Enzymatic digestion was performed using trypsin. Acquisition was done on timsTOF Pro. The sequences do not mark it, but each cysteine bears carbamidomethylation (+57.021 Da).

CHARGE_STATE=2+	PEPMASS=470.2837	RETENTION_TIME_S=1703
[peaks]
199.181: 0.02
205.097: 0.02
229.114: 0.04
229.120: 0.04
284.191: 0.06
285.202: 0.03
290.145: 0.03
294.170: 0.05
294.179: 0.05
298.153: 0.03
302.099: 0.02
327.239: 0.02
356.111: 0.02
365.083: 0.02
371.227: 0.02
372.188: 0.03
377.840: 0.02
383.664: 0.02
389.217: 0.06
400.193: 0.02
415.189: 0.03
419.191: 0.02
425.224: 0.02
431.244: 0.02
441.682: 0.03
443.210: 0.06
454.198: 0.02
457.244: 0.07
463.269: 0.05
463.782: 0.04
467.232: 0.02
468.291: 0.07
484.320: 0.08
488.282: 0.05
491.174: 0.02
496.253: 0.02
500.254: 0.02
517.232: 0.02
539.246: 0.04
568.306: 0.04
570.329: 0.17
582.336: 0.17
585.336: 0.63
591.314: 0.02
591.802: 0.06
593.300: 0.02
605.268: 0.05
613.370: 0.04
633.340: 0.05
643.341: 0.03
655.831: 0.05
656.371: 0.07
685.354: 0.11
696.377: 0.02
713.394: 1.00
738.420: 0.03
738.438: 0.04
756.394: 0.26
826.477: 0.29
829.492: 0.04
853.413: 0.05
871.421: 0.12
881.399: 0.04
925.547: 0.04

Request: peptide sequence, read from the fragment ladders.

Precursor m/z 470.2837 at 2+ works out to 938.553 Da neutral mass.

y series read C-terminus first; origin at water plus a proton (19.018):
y2 290.145: +271.127 = possibly D + R (order not shown)
y3 389.217: +99.072 = V
y4 488.282: +99.065 = V
y5 585.336: +97.054 = P
y6 656.371: +71.035 = A
y7 713.394: +57.023 = G
y8 826.477: +113.083 = L/I
Beyond the last y ion, up to the whole peptide (MH+): 113.08 = L/I

So far the sequence reads LLGAPVV[gap 271.127], with masses in place of the unread parts. Read L as L or I.

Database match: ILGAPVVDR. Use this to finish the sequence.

271.127 = DR (calculated 271.128)
Peptide mass: 938.555 Da (calculated).

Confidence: 0.99
Assignments: 199.18 is a2; 290.15 is y2; 372.19 is y3-NH3; 389.22 is y3; 488.28 is y4; 568.31 is y5-NH3; 585.34 is y5; 656.37 is y6; 713.39 is y7; 826.48 is y8